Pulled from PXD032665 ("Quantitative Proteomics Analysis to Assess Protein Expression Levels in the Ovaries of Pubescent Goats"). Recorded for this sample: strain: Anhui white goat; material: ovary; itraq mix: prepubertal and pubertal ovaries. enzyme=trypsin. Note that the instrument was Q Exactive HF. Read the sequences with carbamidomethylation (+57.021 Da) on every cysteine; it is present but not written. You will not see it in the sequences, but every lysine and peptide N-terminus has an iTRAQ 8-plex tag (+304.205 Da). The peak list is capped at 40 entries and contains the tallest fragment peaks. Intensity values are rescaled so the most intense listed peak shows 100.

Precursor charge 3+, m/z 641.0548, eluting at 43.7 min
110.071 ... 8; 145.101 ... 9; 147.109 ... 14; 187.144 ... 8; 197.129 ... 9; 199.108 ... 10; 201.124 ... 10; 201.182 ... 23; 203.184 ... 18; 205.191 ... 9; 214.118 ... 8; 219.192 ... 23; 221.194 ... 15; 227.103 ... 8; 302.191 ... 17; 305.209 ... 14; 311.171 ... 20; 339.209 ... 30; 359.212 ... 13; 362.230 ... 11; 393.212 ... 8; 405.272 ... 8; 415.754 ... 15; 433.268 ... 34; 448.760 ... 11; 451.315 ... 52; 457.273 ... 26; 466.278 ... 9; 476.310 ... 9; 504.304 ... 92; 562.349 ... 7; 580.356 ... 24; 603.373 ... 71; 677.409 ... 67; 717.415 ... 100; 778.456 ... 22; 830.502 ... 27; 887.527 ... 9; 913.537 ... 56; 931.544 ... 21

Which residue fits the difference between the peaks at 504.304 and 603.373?
Difference 99.069, in line with valine (V) (residue mass 99.068).

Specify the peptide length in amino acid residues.
The peptide is 13 residues long.

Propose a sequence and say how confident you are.
GAAVNLTLVTPEK (99%)

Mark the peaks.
{"451.315": "y1+", "580.356": "y2+", "677.409": "y3+", "339.209": "y3++", "778.456": "y4+", "362.230": "b1+", "433.268": "b2+", "504.304": "b3+", "603.373": "b4+", "717.415": "b5+", "830.502": "b6+", "931.544": "b7+", "562.349": "y2-H2O+", "913.537": "b7-H2O+", "405.272": "a2+", "476.310": "a3+", "199.108": "internal-TP", "214.118": "internal-VN", "227.103": "internal-PE", "305.209": "whole tag"}

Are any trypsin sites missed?
It has none.

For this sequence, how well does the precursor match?
The calculated m/z is 641.0575, so the error is -4.1 ppm.

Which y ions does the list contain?
y1, y2, y3 and y4.

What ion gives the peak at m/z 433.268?
The ion at m/z 433.268 is b2+, corresponding to the first 2 residues (GA), charge 1+.